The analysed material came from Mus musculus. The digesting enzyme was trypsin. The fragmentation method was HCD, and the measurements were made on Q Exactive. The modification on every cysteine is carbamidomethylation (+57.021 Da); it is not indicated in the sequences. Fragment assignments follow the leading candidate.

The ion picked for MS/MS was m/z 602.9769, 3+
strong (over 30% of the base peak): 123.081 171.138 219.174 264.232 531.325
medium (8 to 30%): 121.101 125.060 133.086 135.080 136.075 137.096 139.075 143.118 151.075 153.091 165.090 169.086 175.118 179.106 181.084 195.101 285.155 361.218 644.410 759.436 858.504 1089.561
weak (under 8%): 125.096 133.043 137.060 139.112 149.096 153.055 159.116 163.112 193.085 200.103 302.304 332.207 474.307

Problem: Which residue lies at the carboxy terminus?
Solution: Arginine (R).

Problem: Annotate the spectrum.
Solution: 175.118 [y1 +R]; 361.218 [y3 +SV]; 474.307 [y4 +I]; 531.325 [y5 +G]; 644.410 [y6 +L]; 759.436 [y7 +D]; 858.504 [y8 +V]; 1089.561 [y10 +AC]; 285.155 [b3 +GLN]; 143.118 [a2]; 133.043 [imm(C(cam))]; 136.075 [imm(Y)]

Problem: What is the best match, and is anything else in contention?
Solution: GLNAYAQACVDLGISVR (prob. 99%)